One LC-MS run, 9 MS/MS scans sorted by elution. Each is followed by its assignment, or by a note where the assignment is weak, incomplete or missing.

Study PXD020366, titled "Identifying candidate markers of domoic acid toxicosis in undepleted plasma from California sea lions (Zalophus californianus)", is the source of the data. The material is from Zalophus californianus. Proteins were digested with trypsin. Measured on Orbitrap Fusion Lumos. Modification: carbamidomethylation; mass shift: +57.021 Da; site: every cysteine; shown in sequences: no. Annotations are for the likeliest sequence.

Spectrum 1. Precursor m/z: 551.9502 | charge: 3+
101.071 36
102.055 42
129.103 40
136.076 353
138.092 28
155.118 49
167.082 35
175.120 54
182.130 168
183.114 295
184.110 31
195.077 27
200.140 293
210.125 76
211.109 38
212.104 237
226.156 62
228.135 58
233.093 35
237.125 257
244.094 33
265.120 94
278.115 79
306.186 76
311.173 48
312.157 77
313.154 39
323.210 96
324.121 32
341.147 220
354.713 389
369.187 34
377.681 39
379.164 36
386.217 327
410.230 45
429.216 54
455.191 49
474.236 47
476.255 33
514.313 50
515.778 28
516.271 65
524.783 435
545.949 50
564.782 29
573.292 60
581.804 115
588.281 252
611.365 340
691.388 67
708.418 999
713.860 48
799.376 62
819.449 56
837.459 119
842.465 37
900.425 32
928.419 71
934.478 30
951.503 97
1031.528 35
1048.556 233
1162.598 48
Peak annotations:
175.120  y(1) +R
386.217  y(3) +PN
514.313  y(4) +K
611.365  y(5) +P
306.186  y(5)^2
708.418  y(6) +P
354.713  y(6)^2
837.459  y(7) +E
951.503  y(8) +N
476.255  y(8)^2
1048.556  y(9) +P
524.783  y(9)^2
1162.598  y(10) +N
581.804  y(10)^2
713.860  y(12)^2 +TY
228.135  b(2) +QV
369.187  y(3)-NH3
691.388  y(6)-NH3
819.449  y(7)-H2O
410.230  y(7)-H2O^2
934.478  y(8)-NH3
1031.528  y(9)-NH3
515.778  y(9)-H2O^2
516.271  y(9)-NH3^2
573.292  y(10)-NH3^2
210.125  b(2)-H2O
211.109  b(2)-NH3
311.173  b(3)-H2O
312.157  b(3)-NH3
474.236  b(4)-H2O
588.281  b(5)-H2O
799.376  b(7)-H2O
928.419  b(8)-H2O
101.071  a(1)
200.140  a(2)
545.949  precursor-H2O^3
184.110  NP-CO internal
212.104  NP internal
226.156  PK internal
237.125  TY-CO internal
244.094  NE internal
265.120  TY internal
278.115  YN internal
323.210  PPK internal
341.147  PNE internal
379.164  TYN internal
455.191  NPNE internal
102.055  immonium E
136.076  immonium Y
Peptide: QVTYNPNEPPKPNR, probability 0.99
Chemical formula: C72H112N22O23
Precursor mass error: +1.0 ppm
Intensity explained: 87%
Measured neutral mass: 1652.829 Da
Cleavage: one end was not made by the enzyme

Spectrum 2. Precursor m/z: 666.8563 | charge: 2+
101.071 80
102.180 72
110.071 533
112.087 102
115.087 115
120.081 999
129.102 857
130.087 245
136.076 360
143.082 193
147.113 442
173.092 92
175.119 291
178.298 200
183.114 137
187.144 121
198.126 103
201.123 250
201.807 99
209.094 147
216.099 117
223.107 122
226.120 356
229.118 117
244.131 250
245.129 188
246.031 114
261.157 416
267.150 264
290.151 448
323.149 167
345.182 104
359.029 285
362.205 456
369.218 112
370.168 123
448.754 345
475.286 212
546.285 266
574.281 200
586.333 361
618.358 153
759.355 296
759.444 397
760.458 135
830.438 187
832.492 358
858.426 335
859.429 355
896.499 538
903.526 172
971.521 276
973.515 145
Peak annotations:
147.113  y(1) +K
261.157  y(2) +N
362.205  y(3) +T
475.286  y(4) +L
759.444  y(7) +GQV
896.499  y(8) +H
448.754  y(8)^2
143.082  b(2) +AA
290.151  b(3) +F
574.281  b(5) +FH
759.355  b(7) +GQ
858.426  b(8) +V
971.521  b(9) +L
129.102  y(1)-H2O
130.087  y(1)-NH3
244.131  y(2)-NH3
345.182  y(3)-NH3
115.087  a(2)
546.285  a(5)
830.438  a(8)
216.099  TN internal
323.149  HGQ internal
101.071  immonium Q
110.071  immonium H
120.081  immonium F
859.429  b(8) iso1
Peptide: AAFFHGQVLTNK, probability 0.99
Chemical formula: C62H93N17O16
Precursor mass error: -0.4 ppm
Intensity explained: 64%
Measured neutral mass: 1331.698 Da
Cleavage: one end was not made by the enzyme

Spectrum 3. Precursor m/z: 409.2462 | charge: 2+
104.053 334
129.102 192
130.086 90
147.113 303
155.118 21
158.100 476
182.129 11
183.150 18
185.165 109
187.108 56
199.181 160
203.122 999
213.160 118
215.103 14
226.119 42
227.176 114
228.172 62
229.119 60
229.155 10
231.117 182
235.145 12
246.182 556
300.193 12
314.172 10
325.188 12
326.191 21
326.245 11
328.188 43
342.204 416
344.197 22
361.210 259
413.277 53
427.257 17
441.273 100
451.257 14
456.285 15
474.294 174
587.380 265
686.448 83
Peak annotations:
147.113  y(1) +K
246.182  y(2) +V
361.210  y(3) +D
474.294  y(4) +I
587.380  y(5) +I
686.448  y(6) +V
231.117  b(2) +MV
129.102  y(1)-H2O
130.086  y(1)-NH3
228.172  y(2)-H2O
229.155  y(2)-NH3
456.285  y(4)-H2O
326.191  b(3)-H2O
203.122  a(2)
185.165  VI-CO internal
187.108  DV-CO internal
199.181  II-CO internal
213.160  VI internal
215.103  DV internal
227.176  II internal
229.119  ID internal
326.245  VII internal
328.188  IDV internal
342.204  IID internal
441.273  VIID internal
104.053  immonium M
Peptide: MVIIDVK, probability 0.99
Chemical formula: C37H68N8O10S
Precursor mass error: -0.1 ppm
Intensity explained: 87%
Measured neutral mass: 816.478 Da
Cleavage: one end was not made by the enzyme

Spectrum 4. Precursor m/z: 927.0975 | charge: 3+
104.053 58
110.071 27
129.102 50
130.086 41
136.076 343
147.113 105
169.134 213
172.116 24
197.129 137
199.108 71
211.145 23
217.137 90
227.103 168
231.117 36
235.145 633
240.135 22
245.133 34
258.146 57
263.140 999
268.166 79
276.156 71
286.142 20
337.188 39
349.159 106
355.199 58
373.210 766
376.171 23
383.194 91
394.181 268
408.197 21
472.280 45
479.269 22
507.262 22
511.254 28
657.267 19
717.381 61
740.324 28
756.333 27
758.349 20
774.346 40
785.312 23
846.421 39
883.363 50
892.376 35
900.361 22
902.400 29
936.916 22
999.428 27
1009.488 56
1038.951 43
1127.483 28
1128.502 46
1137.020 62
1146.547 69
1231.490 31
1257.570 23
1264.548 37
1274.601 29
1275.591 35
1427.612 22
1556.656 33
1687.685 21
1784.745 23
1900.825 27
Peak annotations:
147.113  y(1) +K
276.156  y(2) +E
373.210  y(3) +P
472.280  y(4) +V
717.381  y(7) +GST
846.421  y(8) +E
1009.488  y(9) +Y
1146.547  y(10) +H
1274.601  y(11) +Q
1038.951  y(18)^2
1137.020  y(20)^2 +PV
263.140  b(2) +YV
394.181  b(3) +M
507.262  b(4) +L
129.102  y(1)-H2O
130.086  y(1)-NH3
258.146  y(2)-H2O
355.199  y(3)-H2O
1257.570  y(11)-NH3
758.349  y(13)-H2O^2
936.916  y(16)-H2O^2
1128.502  y(20)-NH3^2
245.133  b(2)-H2O
376.171  b(3)-H2O
235.145  a(2)
479.269  a(4)
169.134  PV-CO internal
197.129  PV internal
199.108  PE-CO internal
211.145  LP internal
227.103  PE internal
231.117  VM internal
268.166  PVA internal
286.142  VAD internal
383.194  PVAD internal
511.254  PVADQ internal
104.053  immonium M
110.071  immonium H
136.076  immonium Y
Peptide: YVMLPVADQN(deam)NCVQHYEGSTVPEK, probability 0.35; or YVMLPVADQNN(deam)CVQHYEGSTVPEK, probability 0.35; or YVMLPVADQNNCVQ(deam)HYEGSTVPEK, probability 0.15; or YVMLPVADQ(deam)NNCVQHYEGSTVPEK, probability 0.10
Measured neutral mass: 2778.271 Da

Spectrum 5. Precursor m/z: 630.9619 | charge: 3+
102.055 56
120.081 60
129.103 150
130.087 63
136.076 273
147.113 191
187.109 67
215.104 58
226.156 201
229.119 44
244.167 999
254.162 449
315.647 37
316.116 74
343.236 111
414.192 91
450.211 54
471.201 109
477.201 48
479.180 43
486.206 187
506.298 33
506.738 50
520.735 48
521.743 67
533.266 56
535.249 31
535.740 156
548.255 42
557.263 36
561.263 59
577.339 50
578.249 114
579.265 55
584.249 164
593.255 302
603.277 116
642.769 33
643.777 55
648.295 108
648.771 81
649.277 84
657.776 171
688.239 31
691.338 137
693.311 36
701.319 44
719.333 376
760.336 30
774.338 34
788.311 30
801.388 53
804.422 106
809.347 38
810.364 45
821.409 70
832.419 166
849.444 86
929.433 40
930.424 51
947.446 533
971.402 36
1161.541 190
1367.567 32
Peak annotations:
147.113  y(1) +K
244.167  y(2) +P
343.236  y(3) +V
506.298  y(4) +Y
577.339  y(5) +A
821.409  y(7) +DE
254.162  b(2) +RP
414.192  b(3) +C
561.263  b(4) +F
648.295  b(5) +S
719.333  b(6) +A
832.419  b(7) +L
971.402  b(8) +D(al)
486.206  b(8)^2
535.740  b(9)^2 +V
593.255  b(10)^2 +D
657.776  b(11)^2 +E
129.103  y(1)-H2O
130.087  y(1)-NH3
226.156  y(2)-H2O
810.364  y(14)-H2O^2
315.647  b(5)-H2O^2
701.319  b(6)-H2O
477.201  b(8)-H2O^2
584.249  b(10)-H2O^2
648.771  b(11)-H2O^2
1367.567  b(12)-H2O
533.266  a(4)
691.338  a(6)
804.422  a(7)
187.109  VD-CO internal
215.104  VD internal
316.116  DEA internal
479.180  DEAY internal
102.055  immonium E
120.081  immonium F
136.076  immonium Y
649.277  b(11)-H2O^2 iso1
Peptide: RPCFSALDVDEAYVPK and an aluminium ion in place of three protons (+23.958 Da), position not fixed by the fragments, probability 0.90
Measured neutral mass: 1889.864 Da

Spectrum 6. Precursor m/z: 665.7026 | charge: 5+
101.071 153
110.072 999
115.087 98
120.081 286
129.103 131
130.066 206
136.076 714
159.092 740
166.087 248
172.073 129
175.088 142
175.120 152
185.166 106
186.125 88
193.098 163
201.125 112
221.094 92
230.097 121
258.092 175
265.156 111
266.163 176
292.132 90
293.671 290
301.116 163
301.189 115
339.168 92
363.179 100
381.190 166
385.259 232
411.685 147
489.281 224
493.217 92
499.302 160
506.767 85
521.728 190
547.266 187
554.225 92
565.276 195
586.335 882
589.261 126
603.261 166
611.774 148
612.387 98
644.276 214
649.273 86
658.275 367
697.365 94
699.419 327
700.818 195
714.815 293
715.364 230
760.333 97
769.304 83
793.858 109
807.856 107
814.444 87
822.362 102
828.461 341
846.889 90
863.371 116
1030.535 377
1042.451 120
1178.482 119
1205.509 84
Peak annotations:
166.087  y(1) +F
265.156  y(2) +V
586.335  y(5) +AHL
293.671  y(5)^2
846.889  y(15)^2
266.163  b(2) +HK
381.190  b(3) +D
565.276  b(5) +PS
822.362  b(7) +PC
411.685  b(7)^2
493.217  b(8)^2 +Y
1042.451  b(9) +G
521.728  b(9)^2
1205.509  b(10) +Y
603.261  b(10)^2
760.333  b(12)^2 +QW
363.179  b(3)-H2O
547.266  b(5)-H2O
193.098  YG-CO internal
201.125  LS internal
221.094  YG internal
230.097  PC-CO internal
258.092  PC internal
292.132  YQ internal
769.304  PCYGYQ internal
101.071  immonium Q
110.072  immonium H
120.081  immonium F
136.076  immonium Y
159.092  immonium W
Peptide: HKDPSPCYGYQWLSAEHEEADHTAHLVF, probability 0.90
Chemical formula: C149H206N40O46S
Precursor mass error: +1.1 ppm
Intensity explained: 56%
Measured neutral mass: 3323.477 Da
Cleavage: one end was not made by the enzyme

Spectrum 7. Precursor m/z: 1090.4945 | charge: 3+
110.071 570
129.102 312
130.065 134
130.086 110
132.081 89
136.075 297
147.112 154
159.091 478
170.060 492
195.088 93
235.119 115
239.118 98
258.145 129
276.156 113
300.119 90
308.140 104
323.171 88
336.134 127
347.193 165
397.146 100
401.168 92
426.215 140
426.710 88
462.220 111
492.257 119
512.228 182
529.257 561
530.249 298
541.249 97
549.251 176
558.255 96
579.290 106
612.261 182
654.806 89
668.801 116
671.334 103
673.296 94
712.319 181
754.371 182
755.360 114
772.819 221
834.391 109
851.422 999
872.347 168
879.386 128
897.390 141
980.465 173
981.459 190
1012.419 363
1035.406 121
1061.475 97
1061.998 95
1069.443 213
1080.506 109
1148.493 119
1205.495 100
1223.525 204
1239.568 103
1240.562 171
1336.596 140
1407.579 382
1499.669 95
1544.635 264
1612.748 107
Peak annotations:
147.112  y(1) +K
276.156  y(2) +E
347.193  y(3) +A
462.220  y(4) +D
549.251  y(5) +S
712.319  y(6) +Y
872.347  y(7) +C
1035.406  y(8) +Y
1148.493  y(9) +L
1407.579  y(12) +GSD
1544.635  y(13) +H
772.819  y(13)^2
258.145  b(3) +SLG
492.257  b(5) +PH
579.290  b(6) +S
897.390  b(9) +CSA
1012.419  b(10) +N(deam)
1069.443  b(11) +G
1223.525  b(13) +PG
612.261  b(13)^2
1336.596  b(14) +L
668.801  b(14)^2
1499.669  b(15) +Y
1612.748  b(16) +L
1061.475  b(21)^2
129.102  y(1)-H2O
130.086  y(1)-NH3
879.386  b(9)-H2O
1205.495  b(13)-H2O
195.088  HG internal
235.119  PH internal
397.146  HGSD internal
110.071  immonium H
136.075  immonium Y
Peptide: SLGPHSCSAN(deam)GPGLYLIHGSDLYCYSDAEK, probability 0.90
Chemical formula: C141H209N37O49S2
Precursor mass error: +5.4 ppm
Intensity explained: 51%
Measured neutral mass: 3268.462 Da

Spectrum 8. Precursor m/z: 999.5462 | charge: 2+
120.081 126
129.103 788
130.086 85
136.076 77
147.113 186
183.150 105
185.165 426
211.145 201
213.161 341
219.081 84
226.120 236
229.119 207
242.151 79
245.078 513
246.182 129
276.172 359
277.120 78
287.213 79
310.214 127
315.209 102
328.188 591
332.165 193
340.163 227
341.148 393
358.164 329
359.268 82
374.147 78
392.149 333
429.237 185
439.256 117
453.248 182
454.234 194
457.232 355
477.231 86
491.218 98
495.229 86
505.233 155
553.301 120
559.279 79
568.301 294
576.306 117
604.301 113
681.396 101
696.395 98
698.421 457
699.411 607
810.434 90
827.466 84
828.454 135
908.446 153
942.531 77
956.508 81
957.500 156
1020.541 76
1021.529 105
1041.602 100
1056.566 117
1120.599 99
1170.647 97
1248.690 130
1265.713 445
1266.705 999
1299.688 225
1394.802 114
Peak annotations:
147.113  y(1) +K
246.182  y(2) +V
359.268  y(3) +L
699.411  y(6) +PQN(deam)
828.454  y(7) +E
957.500  y(8) +E
1056.566  y(9) +V
1266.705  y(11) +PL
1394.802  y(12) +K
213.161  b(2) +VL
328.188  b(3) +D
457.232  b(4) +E
604.301  b(5) +F
942.531  b(8) +KPL
1041.602  b(9) +V
1170.647  b(10) +E
1299.688  b(11) +E
129.103  y(1)-H2O
130.086  y(1)-NH3
810.434  y(7)-H2O
1248.690  y(11)-H2O
185.165  a(2)
429.237  a(4)
576.306  a(5)
310.214  PLV internal
341.148  PQN(deam) internal
358.164  LDE internal
392.149  DEF internal
439.256  PLVE internal
454.234  PQN(deam)L internal
505.233  LDEF internal
553.301  PQN(deam)LV internal
568.301  PLVEE internal
120.081  immonium F
Peptide: VLDEFKPLVEEPQN(deam)LVK, probability 0.50; or VLDEFKPLVEEPQ(deam)NLVK, probability 0.45
Measured neutral mass: 1997.078 Da

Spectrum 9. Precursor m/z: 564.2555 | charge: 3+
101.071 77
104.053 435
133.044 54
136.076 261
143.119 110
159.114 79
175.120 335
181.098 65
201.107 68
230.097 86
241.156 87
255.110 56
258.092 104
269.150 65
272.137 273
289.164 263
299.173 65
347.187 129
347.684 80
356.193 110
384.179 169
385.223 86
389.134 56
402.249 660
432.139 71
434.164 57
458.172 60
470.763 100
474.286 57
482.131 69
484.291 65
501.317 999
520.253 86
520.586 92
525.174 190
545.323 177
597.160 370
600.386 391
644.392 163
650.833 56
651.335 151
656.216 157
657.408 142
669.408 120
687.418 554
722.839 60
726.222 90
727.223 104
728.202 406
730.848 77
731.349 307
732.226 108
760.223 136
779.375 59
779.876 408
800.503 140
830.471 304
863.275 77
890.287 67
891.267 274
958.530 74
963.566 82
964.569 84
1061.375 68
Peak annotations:
175.120  y(1) +R
289.164  y(2) +N
402.249  y(3) +L
501.317  y(4) +V
600.386  y(5) +V
687.418  y(6) +S
800.503  y(7) +L
963.566  y(8) +Y
389.134  b(3) +MPC
728.202  b(6) +AE(al)D
891.267  b(7) +Y
272.137  y(2)-NH3
385.223  y(3)-NH3
484.291  y(4)-NH3
669.408  y(6)-H2O
722.839  y(12)-H2O^2
201.107  a(2)
863.275  a(7)
230.097  PC-CO internal
258.092  PC internal
482.131  PCAE(al) internal
597.160  PCAE(al)D internal
760.223  PCAE(al)DY internal
104.053  immonium M
133.044  immonium C(cam)
136.076  immonium Y
964.569  y(8) iso1
Peptide: MPCAEDYLSVVLNR plus an aluminium ion in place of three protons (+23.958 Da), site not determined, probability 0.90
Measured neutral mass: 1689.745 Da